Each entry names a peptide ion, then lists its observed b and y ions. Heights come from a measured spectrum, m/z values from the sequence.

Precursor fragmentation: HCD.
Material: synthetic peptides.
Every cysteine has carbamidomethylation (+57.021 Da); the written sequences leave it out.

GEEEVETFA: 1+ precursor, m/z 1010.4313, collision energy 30
m/z 187.07: 1000 b2+
m/z 237.12: 330 y2+
m/z 316.11: 880 b3+
m/z 338.17: 90 y3+
m/z 445.16: 920 b4+
m/z 544.22: 350 b5+
m/z 673.27: 120 b6+
m/z 774.32: 230 b7+

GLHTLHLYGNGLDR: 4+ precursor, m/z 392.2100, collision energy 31
m/z 171.11: 20 b2+
m/z 175.12: 360 y1+
m/z 202.12: 20 y3++
m/z 290.15: 1000 y2+
m/z 308.17: 60 b3+
m/z 330.18: 200 b6++
m/z 386.73: 130 b7++
m/z 403.23: 100 y3+
m/z 409.22: 30 b4+
m/z 460.25: 70 y4+
m/z 468.26: 40 b8++
m/z 496.77: 60 b9++
m/z 522.30: 40 b5+
m/z 553.79: 30 b10++
m/z 574.29: 10 y5+
m/z 582.30: 60 b11++
m/z 659.36: 170 b6+
m/z 772.45: 70 b7+

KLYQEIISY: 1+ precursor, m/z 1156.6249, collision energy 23
m/z 533.31: 30 b4+
m/z 662.35: 120 b5+
m/z 752.38: 20 y6+
m/z 775.43: 520 b6+
m/z 888.52: 1000 b7+
m/z 915.45: 30 y7+
m/z 975.55: 420 b8+
m/z 1028.53: 20 y8+

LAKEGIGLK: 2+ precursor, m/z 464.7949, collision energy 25
m/z 147.11: 200 y1+
m/z 185.13: 260 b2+
m/z 260.20: 30 y2+
m/z 313.22: 40 b3+
m/z 317.22: 80 y3+
m/z 372.73: 1000 y7++
m/z 408.25: 730 y8++
m/z 430.30: 30 y4+
m/z 442.27: 100 b4+
m/z 487.32: 220 y5+
m/z 499.29: 20 b5+
m/z 612.37: 60 b6+
m/z 616.37: 540 y6+
m/z 669.39: 80 b7+
m/z 744.46: 760 y7+
m/z 782.48: 130 b8+
m/z 815.50: 390 y8+

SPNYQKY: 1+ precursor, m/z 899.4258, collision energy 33
m/z 185.09: 380 b2+
m/z 299.14: 530 b3+
m/z 310.18: 560 y2+
m/z 438.23: 180 y3+
m/z 462.20: 1000 b4+
m/z 590.26: 820 b5+
m/z 601.30: 360 y4+
m/z 715.34: 130 y5+
m/z 718.35: 220 b6+
m/z 812.39: 210 y6+

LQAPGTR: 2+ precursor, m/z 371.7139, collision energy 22
m/z 175.12: 30 y1+
m/z 215.62: 50 y4++
m/z 242.15: 530 b2+
m/z 313.19: 160 b3+
m/z 315.17: 50 y6++
m/z 430.24: 430 y4+
m/z 501.28: 1000 y5+
m/z 629.34: 120 y6+

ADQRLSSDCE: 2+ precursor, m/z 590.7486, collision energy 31
m/z 148.06: 320 y1+
m/z 187.07: 120 b2+
m/z 308.09: 650 y2+
m/z 315.13: 20 b3+
m/z 336.18: 20 b6++
m/z 379.69: 10 b7++
m/z 423.12: 80 y3+
m/z 437.21: 160 b8++
m/z 471.23: 210 b4+
m/z 497.72: 10 y8++
m/z 510.15: 70 y4+
m/z 517.22: 60 b9++
m/z 584.32: 230 b5+
m/z 597.18: 50 y5+
m/z 671.35: 370 b6+
m/z 710.27: 30 y6+
m/z 758.38: 200 b7+
m/z 866.37: 80 y7+
m/z 873.41: 1000 b8+
m/z 994.43: 80 y8+
m/z 1033.44: 240 b9+
m/z 1109.45: 20 y9+

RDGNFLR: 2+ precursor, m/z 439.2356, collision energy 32
m/z 175.12: 1000 y1+
m/z 272.14: 110 b2+
m/z 288.20: 30 y2+
m/z 329.16: 40 b3+
m/z 435.27: 40 y3+
m/z 443.20: 420 b4+
m/z 549.31: 40 y4+
m/z 590.27: 680 b5+
m/z 606.34: 460 y5+
m/z 703.35: 320 b6+
m/z 721.36: 490 y6+

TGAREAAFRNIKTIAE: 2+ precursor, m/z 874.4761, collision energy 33
m/z 148.06: 130 y1+
m/z 159.08: 109 b2+
m/z 219.10: 185 y2+
m/z 386.21: 446 b4+
m/z 480.75: 174 b9++
m/z 515.26: 359 b5+
m/z 537.78: 250 b10++
m/z 561.32: 217 y5+
m/z 586.29: 76 b6+
m/z 594.32: 109 b11++
m/z 657.33: 207 b7+
m/z 658.37: 696 b12++
m/z 708.89: 283 b13++
m/z 765.43: 457 b14++
m/z 788.45: 207 y7+
m/z 795.44: 163 y14++
m/z 800.95: 1000 b15++
m/z 804.40: 174 b8+
m/z 823.95: 130 y15++
m/z 944.55: 141 y8+
m/z 960.50: 120 b9+
m/z 1162.66: 174 y10+
m/z 1187.63: 250 b11+
m/z 1233.69: 370 y11+
m/z 1362.74: 315 y12+

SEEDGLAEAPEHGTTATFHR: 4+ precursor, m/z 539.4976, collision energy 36
m/z 175.12: 380 y1+
m/z 217.08: 810 b2+
m/z 230.13: 30 y3++
m/z 280.65: 60 y4++
m/z 312.18: 190 y2+
m/z 346.12: 90 b3+
m/z 418.54: 60 y11+++
m/z 442.22: 50 y12+++
m/z 459.25: 210 y3+
m/z 461.15: 30 b4+
m/z 485.23: 20 y13+++
m/z 514.26: 910 y9++
m/z 518.17: 50 b5+
m/z 560.29: 270 y4+
m/z 578.78: 100 y10++
m/z 627.30: 1000 y11++
m/z 631.33: 220 y5+
m/z 662.82: 680 y12++
m/z 702.29: 50 b7+
m/z 727.34: 170 y13++
m/z 732.38: 230 y6+
m/z 762.86: 470 y14++
m/z 819.41: 60 y15++
m/z 833.43: 240 y7+
m/z 847.92: 40 y16++
m/z 890.45: 930 y8+
m/z 1027.51: 280 y9+
m/z 1156.55: 90 y10+
m/z 1253.60: 150 y11+

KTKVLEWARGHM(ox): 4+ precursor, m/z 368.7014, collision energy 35
m/z 166.05: 1000 y1+
m/z 230.15: 770 b2+
m/z 294.14: 103 y5++
m/z 303.11: 51 y2+
m/z 358.24: 103 b3+
m/z 360.13: 51 y3+
m/z 387.18: 539 y6++
m/z 414.89: 103 y10+++
m/z 436.25: 51 b11+++
m/z 448.57: 103 y11+++
m/z 451.70: 462 y7++
m/z 457.31: 26 b4+
m/z 508.24: 436 y8++
m/z 516.23: 51 y4+
m/z 557.78: 256 y9++
m/z 587.27: 256 y5+
m/z 773.35: 205 y6+
m/z 902.39: 128 y7+